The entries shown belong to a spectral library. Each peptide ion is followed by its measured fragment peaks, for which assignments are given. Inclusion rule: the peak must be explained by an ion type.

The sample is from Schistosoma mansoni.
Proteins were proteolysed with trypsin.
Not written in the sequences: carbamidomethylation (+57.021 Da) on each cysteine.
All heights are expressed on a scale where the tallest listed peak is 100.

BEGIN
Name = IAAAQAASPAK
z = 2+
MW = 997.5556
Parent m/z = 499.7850
#m/z,abundance,Annotation
70.066,5,P immonium
84.045,2,Q-NH3 immonium
84.081,3,K-NH3 immonium
86.097,100,L/I immonium
101.071,5,Q immonium
115.087,7,int. AA-CO
129.102,6,y1-H2O+
130.086,2,y1-NH3+
143.082,8,int. AA
147.113,8,y1+
157.134,40,a2+
169.097,3,int. PA
185.092,1,int. SP
185.129,46,b2+
200.103,7,int. AQ
214.119,2,int. AAA
218.150,3,y2+
256.130,1,int. ASP
256.166,18,b3+
271.140,6,int. AAQ
297.192,2,y3-H2O+
299.208,1,a4+
315.203,41,y3+
327.203,1,b4+
342.177,7,int. AAAQ
384.225,1,y4-H2O+
402.235,20,y4+
455.262,2,b5+
473.272,12,y5+
526.299,1,b6+
544.310,33,y6+
654.359,5,y7-H2O+
655.340,11,y7-NH3+
672.367,15,y7+
743.405,25,y8+
814.442,46,y9+
885.478,22,y10+
END
Conf.: 0.99

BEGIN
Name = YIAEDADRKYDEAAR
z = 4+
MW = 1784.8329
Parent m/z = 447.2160
#m/z,abundance,Annotation
136.076,100,Y immonium
157.134,4,int. IA-CO
158.093,2,y1-NH3+
173.092,20,int. AE-CO
175.119,13,y1+
185.129,4,int. IA
201.087,8,int. AE
245.077,1,int. ED
246.157,2,y2+
249.160,38,a2+
277.155,2,b2+
316.115,3,int. AED
317.193,11,y3+
398.869,1,y10+++
428.228,2,y4-H2O+
504.766,5,y8++
561.263,13,y5+
563.296,2,int. DRKY
724.325,9,y6+
852.422,7,y7+
1194.591,9,y10+
1309.616,26,y11+
1438.656,13,y12+
1509.693,15,y13+
END
Conf.: 0.99

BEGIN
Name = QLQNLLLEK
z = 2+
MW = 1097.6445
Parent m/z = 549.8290
#m/z,abundance,Annotation
84.045,20,E-H2O immonium
84.081,25,K-NH3 immonium
86.097,100,L/I immonium
87.056,4,N immonium
101.071,16,a1+
102.055,9,E immonium
129.102,27,y1-H2O+
130.086,14,y1-NH3+
147.112,18,y1+
214.155,7,a2+
225.123,4,b2-NH3+
242.149,4,b2+
258.144,7,y2-H2O+
276.154,5,y2+
389.239,6,y3+
466.242,3,b4-H2O+
502.324,3,y4+
579.326,4,b5-H2O+
692.411,3,b6-H2O+
729.450,3,y6+
END
Conf.: 0.99